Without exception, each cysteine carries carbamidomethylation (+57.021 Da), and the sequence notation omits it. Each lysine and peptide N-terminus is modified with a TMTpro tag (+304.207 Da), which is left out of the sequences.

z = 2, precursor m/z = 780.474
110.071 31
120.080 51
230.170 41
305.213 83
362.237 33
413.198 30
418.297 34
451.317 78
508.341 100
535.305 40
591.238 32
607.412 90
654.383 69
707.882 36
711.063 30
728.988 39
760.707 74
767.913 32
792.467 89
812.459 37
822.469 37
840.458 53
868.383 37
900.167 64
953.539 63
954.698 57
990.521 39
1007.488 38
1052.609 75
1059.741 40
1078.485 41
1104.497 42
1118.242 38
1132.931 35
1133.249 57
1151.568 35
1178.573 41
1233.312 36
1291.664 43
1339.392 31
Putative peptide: TFTWLVGK
Match confidence: 0.99
Theoretical neutral mass: 1558.9368 Da
Share of listed intensity explained: 36%
Bond coverage: 5 of 7
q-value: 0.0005
Neutral mass: 1558.933 Da
Order not fixed by the main ion series: T1-T3
Labelled peaks:
y1+ 451.317
y2+ 508.341
y3+ 607.412
b3+ 654.383
b4+ 840.458
b5+ 953.539
b6+ 1052.609
a4+ 812.459
immonium F 120.080
whole tag 305.213

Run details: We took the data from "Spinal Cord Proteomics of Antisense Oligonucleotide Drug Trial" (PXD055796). The sample was taken from Homo sapiens. Urea lysis, LysC/trypsin digestion, HLB desalting, TMT labelling with a pooled internal standard per batch, high-pH reversed-phase offline fractionation, nano C18 180-min gradient, data-dependent HCD MS/MS on Orbitrap Astral. Sample conditions: run type: fraction series; material: spinal cord tissue; extract: high-pH reversed-phase peptide fraction; fraction: 49. Proteins were subjected to digestion with trypsin. Instrument and fragmentation method: Orbitrap Astral, HCD.